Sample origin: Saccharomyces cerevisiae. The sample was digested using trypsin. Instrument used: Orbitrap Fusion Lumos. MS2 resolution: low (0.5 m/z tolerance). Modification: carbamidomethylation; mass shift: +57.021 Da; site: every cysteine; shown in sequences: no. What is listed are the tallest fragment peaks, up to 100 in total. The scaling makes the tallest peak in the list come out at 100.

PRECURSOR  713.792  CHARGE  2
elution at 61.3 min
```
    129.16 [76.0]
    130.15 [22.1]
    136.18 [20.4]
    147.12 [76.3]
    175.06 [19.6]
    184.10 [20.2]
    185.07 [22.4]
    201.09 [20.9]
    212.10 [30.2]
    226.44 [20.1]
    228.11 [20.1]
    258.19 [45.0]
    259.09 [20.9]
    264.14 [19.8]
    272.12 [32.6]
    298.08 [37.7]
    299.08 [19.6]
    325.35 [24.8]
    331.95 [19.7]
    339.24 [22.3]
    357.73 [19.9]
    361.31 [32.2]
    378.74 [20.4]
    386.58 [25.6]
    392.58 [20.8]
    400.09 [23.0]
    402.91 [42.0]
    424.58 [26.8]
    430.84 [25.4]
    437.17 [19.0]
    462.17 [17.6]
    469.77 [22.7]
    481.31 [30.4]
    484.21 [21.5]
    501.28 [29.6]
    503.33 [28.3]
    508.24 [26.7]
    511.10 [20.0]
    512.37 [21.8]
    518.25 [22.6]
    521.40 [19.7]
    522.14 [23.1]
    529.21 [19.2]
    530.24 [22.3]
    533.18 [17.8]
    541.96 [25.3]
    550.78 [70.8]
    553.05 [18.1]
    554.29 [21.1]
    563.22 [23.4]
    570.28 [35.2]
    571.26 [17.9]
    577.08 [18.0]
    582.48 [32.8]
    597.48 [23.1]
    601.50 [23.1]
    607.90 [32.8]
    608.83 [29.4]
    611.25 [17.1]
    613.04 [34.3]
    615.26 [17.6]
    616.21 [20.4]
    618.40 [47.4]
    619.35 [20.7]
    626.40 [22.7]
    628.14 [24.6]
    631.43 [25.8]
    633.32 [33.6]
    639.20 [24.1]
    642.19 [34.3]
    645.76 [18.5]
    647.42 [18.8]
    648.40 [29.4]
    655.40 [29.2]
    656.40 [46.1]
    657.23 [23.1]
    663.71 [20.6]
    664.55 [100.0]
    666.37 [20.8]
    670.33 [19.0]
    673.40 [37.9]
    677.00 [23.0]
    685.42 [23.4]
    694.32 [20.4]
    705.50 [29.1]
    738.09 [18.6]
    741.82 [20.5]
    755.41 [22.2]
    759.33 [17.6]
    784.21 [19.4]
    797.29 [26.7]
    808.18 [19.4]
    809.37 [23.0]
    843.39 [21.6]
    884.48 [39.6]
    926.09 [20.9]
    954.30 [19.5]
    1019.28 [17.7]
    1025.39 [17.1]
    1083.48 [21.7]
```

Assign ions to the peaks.
129.16 -> y1-H2O; 147.12 -> y1; 201.09 -> a2; 212.10 -> b2-NH3; 298.08 -> b3-H3PO4; 503.33 -> y4; 550.78 -> y9-H3PO4++; 607.90 -> y10-H3PO4++; 618.40 -> y5; 619.35 -> y5 isotope; 664.55 -> p-H3PO4++; 755.41 -> y6; 809.37 -> b6; 884.48 -> y7

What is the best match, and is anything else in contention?
NNS(ph)FEHDNLEK
Match probability: 99%

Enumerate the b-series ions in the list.
b6.

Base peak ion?
m/z: 664.55 | Ion: p-H3PO4++ | Description: the whole peptide after loss of phosphoric acid

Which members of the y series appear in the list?
y1, y4, y5, y6 and y7.

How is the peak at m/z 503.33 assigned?
The annotation at m/z 503.33 is y4, which stands for the last 4 residues (NLEK), charge 1+.